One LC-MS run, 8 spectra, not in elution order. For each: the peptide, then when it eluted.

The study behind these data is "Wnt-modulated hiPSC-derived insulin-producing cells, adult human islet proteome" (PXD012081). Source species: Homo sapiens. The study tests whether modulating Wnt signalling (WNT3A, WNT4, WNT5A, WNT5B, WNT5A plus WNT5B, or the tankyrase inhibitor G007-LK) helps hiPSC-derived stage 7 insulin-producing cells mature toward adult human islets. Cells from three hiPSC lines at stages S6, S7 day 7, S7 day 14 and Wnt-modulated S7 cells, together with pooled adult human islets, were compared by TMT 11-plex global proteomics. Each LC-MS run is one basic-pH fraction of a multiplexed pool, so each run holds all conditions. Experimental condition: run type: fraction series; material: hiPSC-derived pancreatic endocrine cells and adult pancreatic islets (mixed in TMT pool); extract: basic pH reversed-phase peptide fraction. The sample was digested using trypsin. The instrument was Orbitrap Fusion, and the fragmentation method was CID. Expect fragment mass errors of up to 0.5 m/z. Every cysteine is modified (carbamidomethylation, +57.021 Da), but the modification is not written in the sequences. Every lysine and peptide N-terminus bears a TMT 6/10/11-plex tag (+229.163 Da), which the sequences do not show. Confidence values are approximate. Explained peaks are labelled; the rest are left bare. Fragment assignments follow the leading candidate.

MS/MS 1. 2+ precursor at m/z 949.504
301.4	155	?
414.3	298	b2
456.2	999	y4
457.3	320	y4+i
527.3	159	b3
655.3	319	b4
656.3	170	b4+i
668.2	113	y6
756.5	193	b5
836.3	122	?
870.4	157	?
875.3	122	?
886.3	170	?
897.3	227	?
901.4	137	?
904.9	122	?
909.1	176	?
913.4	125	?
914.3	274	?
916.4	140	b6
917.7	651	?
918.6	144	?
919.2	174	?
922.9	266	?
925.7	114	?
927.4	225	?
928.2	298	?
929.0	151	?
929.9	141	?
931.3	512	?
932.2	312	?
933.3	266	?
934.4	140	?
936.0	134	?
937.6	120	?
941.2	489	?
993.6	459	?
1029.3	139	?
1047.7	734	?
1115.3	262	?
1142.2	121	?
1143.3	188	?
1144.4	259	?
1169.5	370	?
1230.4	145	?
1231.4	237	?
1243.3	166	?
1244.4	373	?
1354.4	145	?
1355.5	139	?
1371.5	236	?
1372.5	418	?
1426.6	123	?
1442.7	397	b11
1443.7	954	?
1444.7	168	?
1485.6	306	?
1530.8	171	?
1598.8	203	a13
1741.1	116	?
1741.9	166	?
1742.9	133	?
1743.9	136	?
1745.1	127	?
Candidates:
#1 ALIQTCLNSPDSPPR: 0.99
tR = 69.4 min

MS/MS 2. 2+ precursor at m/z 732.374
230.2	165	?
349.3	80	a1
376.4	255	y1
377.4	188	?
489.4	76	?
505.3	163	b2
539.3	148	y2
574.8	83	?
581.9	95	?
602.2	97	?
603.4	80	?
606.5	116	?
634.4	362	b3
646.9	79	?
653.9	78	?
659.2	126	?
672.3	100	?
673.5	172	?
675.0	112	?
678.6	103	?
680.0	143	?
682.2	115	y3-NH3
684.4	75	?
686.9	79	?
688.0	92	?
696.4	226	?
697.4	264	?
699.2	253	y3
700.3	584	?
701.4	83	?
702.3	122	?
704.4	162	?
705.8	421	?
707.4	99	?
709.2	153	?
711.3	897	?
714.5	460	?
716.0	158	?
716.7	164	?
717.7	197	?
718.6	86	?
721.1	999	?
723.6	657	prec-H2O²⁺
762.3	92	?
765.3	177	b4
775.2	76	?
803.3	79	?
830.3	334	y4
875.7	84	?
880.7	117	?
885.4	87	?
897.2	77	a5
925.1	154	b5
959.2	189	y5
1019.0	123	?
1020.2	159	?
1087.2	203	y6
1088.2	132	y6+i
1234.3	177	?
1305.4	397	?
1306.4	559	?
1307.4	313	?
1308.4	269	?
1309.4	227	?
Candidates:
#1 FQEMCYK: 0.99
tR = 52.7 min

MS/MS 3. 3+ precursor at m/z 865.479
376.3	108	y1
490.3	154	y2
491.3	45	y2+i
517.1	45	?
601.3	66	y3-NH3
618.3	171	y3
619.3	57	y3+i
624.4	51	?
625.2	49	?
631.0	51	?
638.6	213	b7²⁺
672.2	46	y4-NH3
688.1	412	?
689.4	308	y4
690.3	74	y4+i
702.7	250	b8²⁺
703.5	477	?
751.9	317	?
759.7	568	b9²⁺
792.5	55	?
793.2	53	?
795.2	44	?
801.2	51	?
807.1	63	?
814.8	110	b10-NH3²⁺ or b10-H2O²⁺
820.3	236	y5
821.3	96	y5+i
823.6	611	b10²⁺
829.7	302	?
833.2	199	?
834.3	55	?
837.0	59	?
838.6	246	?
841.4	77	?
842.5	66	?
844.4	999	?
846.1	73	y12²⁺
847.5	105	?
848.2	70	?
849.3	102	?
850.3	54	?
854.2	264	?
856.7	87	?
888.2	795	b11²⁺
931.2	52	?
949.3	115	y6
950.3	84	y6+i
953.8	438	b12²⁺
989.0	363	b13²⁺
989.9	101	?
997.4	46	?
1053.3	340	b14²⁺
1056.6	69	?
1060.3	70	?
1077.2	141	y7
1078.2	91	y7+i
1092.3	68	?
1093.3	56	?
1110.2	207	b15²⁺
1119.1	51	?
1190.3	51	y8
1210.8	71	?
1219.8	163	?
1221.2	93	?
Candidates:
#1 KVFAQNEEIQEMAQNK: 0.99
tR = 82.1 min

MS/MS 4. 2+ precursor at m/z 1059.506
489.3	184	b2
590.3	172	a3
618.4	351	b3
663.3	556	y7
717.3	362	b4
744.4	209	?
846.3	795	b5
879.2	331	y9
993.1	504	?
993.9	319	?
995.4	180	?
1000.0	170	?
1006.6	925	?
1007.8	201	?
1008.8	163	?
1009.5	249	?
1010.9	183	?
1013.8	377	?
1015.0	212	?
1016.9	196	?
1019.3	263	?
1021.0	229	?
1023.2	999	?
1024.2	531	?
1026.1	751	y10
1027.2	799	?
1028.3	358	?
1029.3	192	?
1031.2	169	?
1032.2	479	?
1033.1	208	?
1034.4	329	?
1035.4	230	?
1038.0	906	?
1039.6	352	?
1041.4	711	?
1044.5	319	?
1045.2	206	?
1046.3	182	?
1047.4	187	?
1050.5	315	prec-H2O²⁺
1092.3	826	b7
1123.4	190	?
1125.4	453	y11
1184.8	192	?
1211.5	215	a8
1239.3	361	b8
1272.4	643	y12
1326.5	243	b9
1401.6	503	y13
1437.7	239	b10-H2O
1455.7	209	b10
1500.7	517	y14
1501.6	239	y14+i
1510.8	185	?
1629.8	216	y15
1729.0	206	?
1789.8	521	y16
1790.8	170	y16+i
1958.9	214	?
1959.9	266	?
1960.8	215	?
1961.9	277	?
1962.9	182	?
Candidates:
#1 VCEVEFVFSEGSEASGR: 0.99
tR = 126.4 min

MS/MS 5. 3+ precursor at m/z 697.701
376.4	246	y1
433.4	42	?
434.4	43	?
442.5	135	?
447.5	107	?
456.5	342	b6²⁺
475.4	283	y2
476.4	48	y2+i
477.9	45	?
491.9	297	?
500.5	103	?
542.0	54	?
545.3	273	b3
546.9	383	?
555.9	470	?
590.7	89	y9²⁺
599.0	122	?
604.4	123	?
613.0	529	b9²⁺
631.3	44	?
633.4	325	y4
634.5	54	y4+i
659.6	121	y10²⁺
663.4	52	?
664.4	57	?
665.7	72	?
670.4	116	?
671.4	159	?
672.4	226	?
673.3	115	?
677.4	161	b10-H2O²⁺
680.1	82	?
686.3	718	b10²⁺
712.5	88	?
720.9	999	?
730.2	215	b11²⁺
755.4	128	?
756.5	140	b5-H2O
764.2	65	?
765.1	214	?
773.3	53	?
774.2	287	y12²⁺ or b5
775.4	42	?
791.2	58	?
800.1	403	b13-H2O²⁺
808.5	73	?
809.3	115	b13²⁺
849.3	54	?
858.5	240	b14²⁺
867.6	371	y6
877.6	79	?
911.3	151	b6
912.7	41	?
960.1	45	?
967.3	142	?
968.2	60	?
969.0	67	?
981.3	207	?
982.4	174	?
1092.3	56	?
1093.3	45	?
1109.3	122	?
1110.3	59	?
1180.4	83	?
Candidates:
#1 EADQTHAQNFSSAVK: 0.99
tR = 27.7 min

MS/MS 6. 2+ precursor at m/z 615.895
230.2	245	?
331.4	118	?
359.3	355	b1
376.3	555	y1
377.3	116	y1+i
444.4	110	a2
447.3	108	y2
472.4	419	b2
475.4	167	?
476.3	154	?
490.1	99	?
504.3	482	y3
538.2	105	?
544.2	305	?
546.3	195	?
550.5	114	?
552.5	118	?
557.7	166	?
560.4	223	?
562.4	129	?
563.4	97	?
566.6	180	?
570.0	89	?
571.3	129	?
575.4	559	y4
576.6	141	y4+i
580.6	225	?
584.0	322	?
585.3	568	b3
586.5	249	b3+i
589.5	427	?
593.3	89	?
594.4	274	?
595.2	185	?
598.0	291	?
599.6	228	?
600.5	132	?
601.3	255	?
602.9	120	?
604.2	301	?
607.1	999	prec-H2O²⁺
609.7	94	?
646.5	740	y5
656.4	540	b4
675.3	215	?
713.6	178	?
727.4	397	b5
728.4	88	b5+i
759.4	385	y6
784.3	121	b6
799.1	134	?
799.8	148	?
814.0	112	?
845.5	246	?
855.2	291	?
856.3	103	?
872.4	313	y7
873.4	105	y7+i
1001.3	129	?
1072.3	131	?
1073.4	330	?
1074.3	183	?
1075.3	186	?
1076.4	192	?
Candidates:
#1 ELLAAGAK: 0.99
tR = 45.7 min

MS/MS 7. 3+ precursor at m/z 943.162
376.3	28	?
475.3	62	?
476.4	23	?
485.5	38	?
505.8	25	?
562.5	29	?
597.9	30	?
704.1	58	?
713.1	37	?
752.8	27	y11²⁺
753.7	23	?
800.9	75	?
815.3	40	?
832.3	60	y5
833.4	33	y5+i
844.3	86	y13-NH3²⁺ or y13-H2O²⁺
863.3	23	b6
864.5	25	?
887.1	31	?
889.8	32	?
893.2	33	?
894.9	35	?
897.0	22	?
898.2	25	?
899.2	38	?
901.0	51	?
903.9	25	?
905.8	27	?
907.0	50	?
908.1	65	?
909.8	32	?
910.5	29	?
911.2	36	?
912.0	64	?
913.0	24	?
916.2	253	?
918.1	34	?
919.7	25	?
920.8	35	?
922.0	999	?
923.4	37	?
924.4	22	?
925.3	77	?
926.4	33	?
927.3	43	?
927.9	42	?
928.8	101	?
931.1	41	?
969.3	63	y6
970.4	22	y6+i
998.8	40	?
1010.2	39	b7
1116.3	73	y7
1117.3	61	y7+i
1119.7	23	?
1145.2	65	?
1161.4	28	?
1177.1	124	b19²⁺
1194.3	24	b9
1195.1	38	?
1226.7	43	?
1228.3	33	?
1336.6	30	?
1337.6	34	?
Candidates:
#1 AITYNAM[Oxidation]LAETSTVFHQNDVK: 0.99
tR = 110.8 min

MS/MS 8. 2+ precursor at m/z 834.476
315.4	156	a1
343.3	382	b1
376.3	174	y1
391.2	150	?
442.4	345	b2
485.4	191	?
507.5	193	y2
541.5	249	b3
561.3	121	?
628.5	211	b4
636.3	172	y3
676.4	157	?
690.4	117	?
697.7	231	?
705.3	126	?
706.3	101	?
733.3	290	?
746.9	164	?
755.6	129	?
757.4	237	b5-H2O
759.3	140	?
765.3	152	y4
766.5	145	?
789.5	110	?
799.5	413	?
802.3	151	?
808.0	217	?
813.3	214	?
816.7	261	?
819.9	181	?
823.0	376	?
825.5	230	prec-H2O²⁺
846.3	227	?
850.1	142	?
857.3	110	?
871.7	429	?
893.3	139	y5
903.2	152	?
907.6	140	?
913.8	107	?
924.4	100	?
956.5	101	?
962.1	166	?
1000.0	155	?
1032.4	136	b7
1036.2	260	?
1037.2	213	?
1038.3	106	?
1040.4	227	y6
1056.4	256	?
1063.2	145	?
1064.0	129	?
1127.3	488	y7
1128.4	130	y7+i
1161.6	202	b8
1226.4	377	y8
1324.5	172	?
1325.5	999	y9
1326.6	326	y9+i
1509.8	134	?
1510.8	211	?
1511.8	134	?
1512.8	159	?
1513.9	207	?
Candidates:
#1 IVVSFQEEMK: 0.99
tR = 119.3 min